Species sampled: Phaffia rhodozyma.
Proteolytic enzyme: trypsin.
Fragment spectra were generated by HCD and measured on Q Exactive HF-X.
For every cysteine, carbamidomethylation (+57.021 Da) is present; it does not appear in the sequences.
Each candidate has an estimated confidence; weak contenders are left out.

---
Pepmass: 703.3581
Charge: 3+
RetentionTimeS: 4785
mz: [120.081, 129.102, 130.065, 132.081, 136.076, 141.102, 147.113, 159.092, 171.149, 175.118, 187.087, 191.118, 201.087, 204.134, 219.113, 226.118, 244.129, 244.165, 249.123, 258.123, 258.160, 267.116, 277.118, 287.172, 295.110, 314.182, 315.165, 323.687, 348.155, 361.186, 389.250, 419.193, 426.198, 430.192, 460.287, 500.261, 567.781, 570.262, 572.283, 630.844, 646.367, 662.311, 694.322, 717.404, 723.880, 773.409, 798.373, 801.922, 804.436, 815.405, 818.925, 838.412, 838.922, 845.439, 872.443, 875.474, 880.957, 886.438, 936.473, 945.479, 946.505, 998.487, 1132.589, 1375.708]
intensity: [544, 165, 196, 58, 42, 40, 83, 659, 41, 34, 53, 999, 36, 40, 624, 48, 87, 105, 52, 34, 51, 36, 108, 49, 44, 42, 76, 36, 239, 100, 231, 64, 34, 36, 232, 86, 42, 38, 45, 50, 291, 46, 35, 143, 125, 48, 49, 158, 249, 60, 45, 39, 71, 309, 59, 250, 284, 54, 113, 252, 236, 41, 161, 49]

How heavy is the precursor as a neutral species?
(m/z − 1.00728) × 3 = 2107.052 Da.

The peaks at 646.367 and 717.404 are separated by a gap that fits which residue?
The gap is 71.037, which matches alanine (A), residue mass 71.037.

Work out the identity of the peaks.
191.118 a2, 159.092 imm W, 219.113 b2, 120.081 imm F, 845.439 y15 2+, 646.367 y4, 880.957 y16 2+, 945.479 y17 2+, 875.474 y7, 804.436 y6, 348.155 b3, 946.505 y8, 460.287 y3, 389.250 y2, 129.102 y1-H2O, 1132.589 y9, 801.922 y14 2+, 717.404 y5, 723.880 y12 2+, 936.473 y17-H2O 2+, 277.118 internal-FE, 244.129 internal-DK, 500.261 internal-WAK(+114.04), 147.113 y1, 315.165 internal-ADK, 419.193 b4, 872.443 y16-NH3 2+, 249.123 internal-FE-CO, 630.844 y10 2+, 1375.708 y11, 773.409 y13 2+, 662.311 b7, 314.182 internal-AK(+114.04), 201.087 internal-EA, 323.687 y4 2+, 258.123 internal-WA

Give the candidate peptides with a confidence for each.
1) AFEASGVADKWAASAWAK(+114.04)K - 0.99

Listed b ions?
b2, b3, b4 and b7.